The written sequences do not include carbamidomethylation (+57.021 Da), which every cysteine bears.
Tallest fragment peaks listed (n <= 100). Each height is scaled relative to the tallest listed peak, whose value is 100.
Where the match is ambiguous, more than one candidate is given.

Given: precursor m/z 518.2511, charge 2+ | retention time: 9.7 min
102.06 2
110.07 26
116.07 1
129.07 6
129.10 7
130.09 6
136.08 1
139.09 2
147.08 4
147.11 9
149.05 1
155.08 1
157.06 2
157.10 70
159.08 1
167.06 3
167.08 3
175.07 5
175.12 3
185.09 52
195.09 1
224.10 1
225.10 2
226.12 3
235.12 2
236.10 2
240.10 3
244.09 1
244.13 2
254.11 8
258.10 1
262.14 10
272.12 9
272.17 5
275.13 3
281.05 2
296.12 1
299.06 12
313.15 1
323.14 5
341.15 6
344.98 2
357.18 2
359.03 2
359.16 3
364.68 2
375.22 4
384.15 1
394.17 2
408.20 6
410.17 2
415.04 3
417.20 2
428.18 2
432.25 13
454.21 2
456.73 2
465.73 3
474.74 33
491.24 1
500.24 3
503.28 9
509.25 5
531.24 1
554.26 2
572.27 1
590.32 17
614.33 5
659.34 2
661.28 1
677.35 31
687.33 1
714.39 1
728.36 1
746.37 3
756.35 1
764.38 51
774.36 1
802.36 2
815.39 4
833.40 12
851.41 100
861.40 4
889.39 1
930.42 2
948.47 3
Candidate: SPSSSSAGLDK 0.99
Elemental formula: C41H70N12O19; Theoretical neutral mass: 1034.4880 Da; Precursor error: -0.4 ppm; Bond coverage: 10 of 10; Species: Homo sapiens; Precursor neutral mass: 1034.488 Da; Order not fixed by the main ion series: none
Peak annotations:
147.11 y1
262.14 y2
375.22 y3
432.25 y4
503.28 y5
590.32 y6
677.35 y7
764.38 y8
851.41 y9
948.47 y10
474.74 y10(2+)
185.09 b2
272.12 b3
359.16 b4
661.28 b8
774.36 b9
889.39 b10
129.10 y1-H2O
130.09 y1-NH3
659.34 y7-H2O
746.37 y8-H2O
833.40 y9-H2O
417.20 y9-H2O(2+)
465.73 y10-H2O(2+)
167.08 b2-H2O
254.11 b3-H2O
341.15 b4-H2O
428.18 b5-H2O
756.35 b9-H2O
157.10 a2
244.13 a3
861.40 a10
509.25 parent-H2O(2+)
129.07 internal-AG
147.08 internal-SS-CO
157.06 internal-SS-H2O
159.08 internal-SA
175.07 internal-SS
357.18 internal-AGLD

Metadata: This one is from Homo sapiens. The sample: strain: U2OS; material: cells; method: Q Exactive HF. Frag. method: HCD.